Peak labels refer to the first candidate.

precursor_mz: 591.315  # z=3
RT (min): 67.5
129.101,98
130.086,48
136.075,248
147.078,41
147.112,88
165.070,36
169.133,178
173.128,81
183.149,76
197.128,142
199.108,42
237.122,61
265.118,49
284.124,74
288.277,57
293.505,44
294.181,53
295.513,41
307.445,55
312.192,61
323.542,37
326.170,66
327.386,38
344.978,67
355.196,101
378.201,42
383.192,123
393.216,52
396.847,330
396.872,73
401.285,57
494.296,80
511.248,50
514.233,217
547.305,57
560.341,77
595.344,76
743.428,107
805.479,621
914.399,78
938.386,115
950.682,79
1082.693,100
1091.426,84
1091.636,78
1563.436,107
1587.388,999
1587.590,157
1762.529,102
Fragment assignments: y1+ = 147.112; y4+ = 494.296; y5+ = 595.344; y7+ = 805.479; b6+ = 511.248; y1-H2O+ = 129.101; y1-NH3+ = 130.086; int PEG = 284.124; int PLT-H2O = 294.181; int PLT = 312.192; int PVE = 326.170; int LTY = 378.201; int PEGV = 383.192; int PEGVM = 514.233; immonium Y = 136.075
Proposed peptides:
1) GAPEGVMPVEPLTYLAK: 90%
Mods: none
Molecular formula: C81H130N18O24S
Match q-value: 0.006
Residues whose order the peaks leave open: G1-V6, M7-E10, P11-L12, Y14-A16

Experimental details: The sample derives from Schistosoma mansoni. Experimental condition: material: esophageal fragment of adult worm; time: adult, 45 days after mouse infection. Proteolytic enzyme: trypsin. Spectra from Q Exactive HF.